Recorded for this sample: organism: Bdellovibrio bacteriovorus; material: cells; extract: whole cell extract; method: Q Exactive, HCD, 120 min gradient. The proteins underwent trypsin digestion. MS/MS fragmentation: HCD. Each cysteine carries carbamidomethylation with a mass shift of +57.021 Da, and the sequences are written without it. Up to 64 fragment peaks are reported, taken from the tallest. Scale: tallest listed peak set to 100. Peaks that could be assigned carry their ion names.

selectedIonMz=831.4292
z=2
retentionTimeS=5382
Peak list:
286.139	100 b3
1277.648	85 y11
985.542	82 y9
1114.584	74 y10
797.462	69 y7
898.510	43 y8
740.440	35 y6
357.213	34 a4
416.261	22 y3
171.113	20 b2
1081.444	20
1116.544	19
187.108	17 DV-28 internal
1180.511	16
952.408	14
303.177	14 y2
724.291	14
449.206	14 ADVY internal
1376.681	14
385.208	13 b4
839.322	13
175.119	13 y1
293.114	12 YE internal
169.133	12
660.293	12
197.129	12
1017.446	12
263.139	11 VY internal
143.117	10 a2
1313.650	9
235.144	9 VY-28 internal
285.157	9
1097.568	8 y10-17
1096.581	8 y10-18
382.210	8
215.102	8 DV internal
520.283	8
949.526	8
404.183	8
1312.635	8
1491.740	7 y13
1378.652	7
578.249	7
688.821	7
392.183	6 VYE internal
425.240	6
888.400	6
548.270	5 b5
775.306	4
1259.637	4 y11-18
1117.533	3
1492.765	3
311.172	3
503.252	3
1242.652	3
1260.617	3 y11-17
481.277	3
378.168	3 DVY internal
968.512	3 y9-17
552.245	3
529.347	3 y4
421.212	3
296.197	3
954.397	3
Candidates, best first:
1. VADVYESTGPNIIQR (secure)
Formula: C72H116N20O25
Monoisotopic mass: 1660.8420 Da
Precursor mass error: +1.1 ppm
Intensity explained: 72%
Protein match: CusA/CzcA family heavy metal efflux RND transporter (B9G79_08060, A0A1Z3N7U2)
Location: 793-807
Stretches of unproven order: V1-A2, P10-N11
Further peaks fit a co-eluting peptide: VANPVVELDGDEM[Oxidation]TR (2+, m/z 830.90): b3 285.16, b4 382.21, b5 481.28, y4 552.25, y6 724.29, y7 839.32, y8 952.41, y9 1081.44, y10 1180.51